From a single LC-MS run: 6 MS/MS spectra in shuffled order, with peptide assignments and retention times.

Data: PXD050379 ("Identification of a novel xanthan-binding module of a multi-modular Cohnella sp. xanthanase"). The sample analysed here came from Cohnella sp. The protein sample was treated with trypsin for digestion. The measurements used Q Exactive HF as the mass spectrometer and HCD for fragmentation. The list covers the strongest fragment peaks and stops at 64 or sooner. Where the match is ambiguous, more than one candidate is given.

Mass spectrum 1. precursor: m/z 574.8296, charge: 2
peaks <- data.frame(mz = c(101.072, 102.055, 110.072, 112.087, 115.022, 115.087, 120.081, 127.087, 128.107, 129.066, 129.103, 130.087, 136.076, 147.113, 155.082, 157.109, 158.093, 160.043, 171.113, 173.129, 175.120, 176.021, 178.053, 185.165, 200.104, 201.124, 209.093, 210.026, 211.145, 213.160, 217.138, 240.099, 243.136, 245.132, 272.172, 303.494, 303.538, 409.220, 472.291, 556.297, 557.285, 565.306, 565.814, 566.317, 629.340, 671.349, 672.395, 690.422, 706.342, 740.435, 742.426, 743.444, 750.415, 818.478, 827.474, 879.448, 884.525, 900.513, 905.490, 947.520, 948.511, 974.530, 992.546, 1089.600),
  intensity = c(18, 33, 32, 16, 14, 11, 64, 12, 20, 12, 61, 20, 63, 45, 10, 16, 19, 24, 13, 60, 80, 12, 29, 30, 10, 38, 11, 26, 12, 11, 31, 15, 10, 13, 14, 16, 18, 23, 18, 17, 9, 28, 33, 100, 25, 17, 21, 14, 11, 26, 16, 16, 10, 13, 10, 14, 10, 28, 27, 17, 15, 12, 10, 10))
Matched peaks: [(175.120, "y1"), (409.220, "y3"), (750.415, "y6"), (879.448, "y7"), (992.546, "y8"), (740.435, "b6"), (827.474, "b7"), (974.530, "b8"), (157.109, "y1-18"), (158.093, "y1-17"), (565.814, "precursor-18^2+"), (566.317, "precursor-17^2+"), (102.055, "immonium E"), (112.087, "immonium R-17"), (120.081, "immonium F")]
Shortlist:
1. RLEVIESFR: 99%
RT: 44.5 min

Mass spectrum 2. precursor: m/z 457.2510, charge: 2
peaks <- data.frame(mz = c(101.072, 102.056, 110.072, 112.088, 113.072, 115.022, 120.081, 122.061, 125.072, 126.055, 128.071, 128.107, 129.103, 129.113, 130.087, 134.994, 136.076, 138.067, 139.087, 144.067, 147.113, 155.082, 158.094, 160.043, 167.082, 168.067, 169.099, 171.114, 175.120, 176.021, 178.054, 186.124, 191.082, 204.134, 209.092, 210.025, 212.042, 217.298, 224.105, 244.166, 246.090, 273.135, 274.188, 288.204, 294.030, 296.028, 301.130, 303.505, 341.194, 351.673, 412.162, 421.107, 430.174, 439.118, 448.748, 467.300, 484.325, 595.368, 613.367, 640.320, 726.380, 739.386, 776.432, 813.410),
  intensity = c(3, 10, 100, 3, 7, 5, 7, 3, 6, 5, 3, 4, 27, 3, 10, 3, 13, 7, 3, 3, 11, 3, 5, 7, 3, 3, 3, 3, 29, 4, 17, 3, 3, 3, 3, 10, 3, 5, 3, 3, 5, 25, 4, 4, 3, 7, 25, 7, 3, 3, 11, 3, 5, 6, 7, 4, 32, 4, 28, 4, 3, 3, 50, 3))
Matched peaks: [(175.120, "y1"), (274.188, "y2"), (484.325, "y4"), (613.367, "y5"), (776.432, "y6"), (301.130, "b2"), (430.174, "b3"), (739.386, "b6"), (158.094, "y1-17"), (467.300, "y4-17"), (412.162, "b3-18"), (273.135, "a2"), (102.056, "immonium E"), (110.072, "immonium H"), (112.088, "immonium R-17"), (129.113, "immonium R"), (136.076, "immonium Y")]
Shortlist:
1. HYEPLVR: 99%
RT: 30.6 min

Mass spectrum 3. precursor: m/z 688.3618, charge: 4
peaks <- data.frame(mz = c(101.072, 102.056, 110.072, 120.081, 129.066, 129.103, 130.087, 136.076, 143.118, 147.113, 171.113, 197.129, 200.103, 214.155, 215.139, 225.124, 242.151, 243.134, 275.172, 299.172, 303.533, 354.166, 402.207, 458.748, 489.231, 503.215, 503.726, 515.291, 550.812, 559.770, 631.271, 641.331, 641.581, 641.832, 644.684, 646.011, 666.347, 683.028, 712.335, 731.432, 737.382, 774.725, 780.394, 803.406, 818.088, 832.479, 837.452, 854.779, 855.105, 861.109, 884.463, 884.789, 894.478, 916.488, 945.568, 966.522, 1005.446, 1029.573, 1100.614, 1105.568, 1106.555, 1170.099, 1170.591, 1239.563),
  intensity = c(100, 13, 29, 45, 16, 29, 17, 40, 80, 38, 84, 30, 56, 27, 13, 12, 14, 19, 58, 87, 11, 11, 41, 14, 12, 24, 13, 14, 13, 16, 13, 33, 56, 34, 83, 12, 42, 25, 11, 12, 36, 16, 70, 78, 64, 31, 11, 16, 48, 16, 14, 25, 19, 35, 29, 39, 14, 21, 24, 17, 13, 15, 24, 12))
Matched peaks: [(147.113, "y1"), (275.172, "y3"), (666.347, "y6"), (803.406, "y7"), (402.207, "y7^2+"), (916.488, "y8"), (458.748, "y8^2+"), (1029.573, "y9"), (515.291, "y9^2+"), (1100.614, "y10"), (550.812, "y10^2+"), (966.522, "y17^2+"), (644.684, "y17^3+"), (683.028, "y18^3+"), (1105.568, "y19^2+"), (737.382, "y19^3+"), (1170.099, "y20^2+"), (780.394, "y20^3+"), (818.088, "y21^3+"), (884.463, "y23^3+"), (171.113, "b2"), (299.172, "b3"), (129.103, "y1-18"), (130.087, "y1-17"), (143.118, "a2"), (129.066, "GA internal"), (200.103, "AQ internal"), (214.155, "QI-28 internal"), (215.139, "IE-28 internal"), (225.124, "IE-18 internal"), (242.151, "QI internal"), (243.134, "IE internal"), (101.072, "immonium Q"), (102.056, "immonium E"), (110.072, "immonium H"), (136.076, "immonium Y"), (1170.591, "y20^2+ iso1")]
Shortlist:
1. VAQIEYDPNRTSYIALIHYLDGAK: 99%
RT: 57.8 min

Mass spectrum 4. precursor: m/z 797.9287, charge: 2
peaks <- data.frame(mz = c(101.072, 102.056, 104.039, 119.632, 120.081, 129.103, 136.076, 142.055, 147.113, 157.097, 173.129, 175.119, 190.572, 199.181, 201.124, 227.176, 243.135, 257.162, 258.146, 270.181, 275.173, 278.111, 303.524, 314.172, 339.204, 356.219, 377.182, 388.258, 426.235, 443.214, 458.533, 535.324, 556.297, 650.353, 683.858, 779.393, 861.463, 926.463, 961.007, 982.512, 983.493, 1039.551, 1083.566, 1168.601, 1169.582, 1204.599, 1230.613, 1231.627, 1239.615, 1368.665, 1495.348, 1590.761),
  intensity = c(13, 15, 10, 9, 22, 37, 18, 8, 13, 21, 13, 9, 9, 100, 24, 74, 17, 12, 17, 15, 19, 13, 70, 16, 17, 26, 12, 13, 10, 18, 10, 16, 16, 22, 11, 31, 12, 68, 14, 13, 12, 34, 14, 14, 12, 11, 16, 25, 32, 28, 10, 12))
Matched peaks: [(147.113, "y1"), (275.173, "y2"), (388.258, "y3"), (535.324, "y4"), (650.353, "y5"), (779.393, "y6"), (926.463, "y7"), (1039.551, "y8"), (1168.601, "y9"), (1239.615, "y10"), (1368.665, "y11"), (227.176, "b2"), (356.219, "b3"), (556.297, "b5"), (129.103, "y1-18"), (257.162, "y2-18"), (258.146, "y2-17"), (199.181, "a2"), (243.135, "LE internal"), (314.172, "LEA internal"), (443.214, "LEAE internal"), (101.072, "immonium Q"), (102.056, "immonium E"), (120.081, "immonium F")]
Shortlist:
1. LLEAELFEDFLQK: 99%
RT: 66.0 min

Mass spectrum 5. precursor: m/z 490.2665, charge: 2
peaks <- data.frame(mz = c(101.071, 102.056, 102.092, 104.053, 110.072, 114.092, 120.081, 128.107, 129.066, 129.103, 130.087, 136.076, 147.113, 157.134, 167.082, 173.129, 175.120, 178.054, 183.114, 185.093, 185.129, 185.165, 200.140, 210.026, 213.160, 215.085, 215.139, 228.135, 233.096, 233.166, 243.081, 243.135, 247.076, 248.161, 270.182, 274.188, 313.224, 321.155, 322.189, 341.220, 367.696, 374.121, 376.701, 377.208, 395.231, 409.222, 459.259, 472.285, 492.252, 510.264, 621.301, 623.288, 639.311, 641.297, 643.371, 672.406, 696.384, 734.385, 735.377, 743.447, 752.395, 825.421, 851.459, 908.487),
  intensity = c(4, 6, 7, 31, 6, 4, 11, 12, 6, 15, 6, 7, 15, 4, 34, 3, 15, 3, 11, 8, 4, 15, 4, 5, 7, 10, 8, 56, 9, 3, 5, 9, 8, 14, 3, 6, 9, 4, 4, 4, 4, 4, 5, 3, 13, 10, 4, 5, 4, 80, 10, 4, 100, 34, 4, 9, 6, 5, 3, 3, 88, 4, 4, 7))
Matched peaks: [(175.120, "y1"), (322.189, "y2"), (409.222, "y3"), (510.264, "y4"), (639.311, "y5"), (752.395, "y6"), (376.701, "y6^2+"), (851.459, "y7"), (908.487, "y8"), (129.066, "b2"), (228.135, "b3"), (341.220, "b4"), (492.252, "y4-18"), (621.301, "y5-18"), (734.385, "y6-18"), (735.377, "y6-17"), (367.696, "y6-18^2+"), (101.071, "a2"), (200.140, "a3"), (313.224, "a4"), (185.165, "VI-28 internal"), (213.160, "VI internal"), (215.139, "IE-28 internal"), (243.135, "IE internal"), (270.182, "GVI internal"), (102.056, "immonium E"), (120.081, "immonium F")]
Shortlist:
1. AGVIETSFR: 99%
RT: 41.6 min

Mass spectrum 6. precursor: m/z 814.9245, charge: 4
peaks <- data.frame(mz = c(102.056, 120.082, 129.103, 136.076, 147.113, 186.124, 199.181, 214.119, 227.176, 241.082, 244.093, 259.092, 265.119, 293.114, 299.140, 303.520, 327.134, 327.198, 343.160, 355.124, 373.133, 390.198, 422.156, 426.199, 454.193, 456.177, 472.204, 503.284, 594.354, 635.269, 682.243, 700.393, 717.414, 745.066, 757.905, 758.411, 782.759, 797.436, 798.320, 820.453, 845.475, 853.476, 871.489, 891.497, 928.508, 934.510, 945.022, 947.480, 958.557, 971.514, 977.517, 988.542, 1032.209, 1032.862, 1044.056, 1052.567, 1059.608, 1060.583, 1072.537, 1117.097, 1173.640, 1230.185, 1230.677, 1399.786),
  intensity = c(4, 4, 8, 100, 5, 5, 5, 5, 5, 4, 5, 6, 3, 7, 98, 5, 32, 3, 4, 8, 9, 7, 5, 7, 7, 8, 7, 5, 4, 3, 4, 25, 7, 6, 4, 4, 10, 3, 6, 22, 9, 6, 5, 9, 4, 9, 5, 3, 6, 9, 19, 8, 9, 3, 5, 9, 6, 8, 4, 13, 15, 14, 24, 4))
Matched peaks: [(147.113, "y1"), (390.198, "y3"), (503.284, "y4"), (717.414, "y6"), (845.475, "y7"), (958.557, "y8"), (1059.608, "y9"), (594.354, "y10^2+"), (1399.786, "y12"), (700.393, "y12^2+"), (757.905, "y13^2+"), (871.489, "y15^2+"), (945.022, "y16^2+"), (988.542, "y17^2+"), (1052.567, "y18^2+"), (1117.097, "y19^2+"), (745.066, "y19^3+"), (1173.640, "y20^2+"), (782.759, "y20^3+"), (1230.185, "y21^2+"), (820.453, "y21^3+"), (853.476, "y22^3+"), (891.497, "y23^3+"), (934.510, "y24^3+"), (977.517, "y25^3+"), (327.134, "b2"), (456.177, "b3"), (129.103, "y1-18"), (1044.056, "y18-17^2+"), (682.243, "b5-17"), (299.140, "a2"), (186.124, "NV-28 internal"), (199.181, "LL-28 internal"), (214.119, "NV internal"), (227.176, "LL internal"), (241.082, "EE-18 internal"), (244.093, "EN internal"), (259.092, "EE internal"), (265.119, "YE-28 internal"), (293.114, "YE internal"), (343.160, "ENV internal"), (355.124, "EEN-18 internal"), (373.133, "EEN internal"), (422.156, "YEE internal"), (472.204, "EENV internal"), (102.056, "immonium E"), (120.082, "immonium F"), (136.076, "immonium Y"), (758.411, "y13^2+ iso1"), (1230.677, "y21^2+ iso1")]
Shortlist:
1. YYEENVLLEQSFVKDPDKTIQTLLNEK: 99%
RT: 61.6 min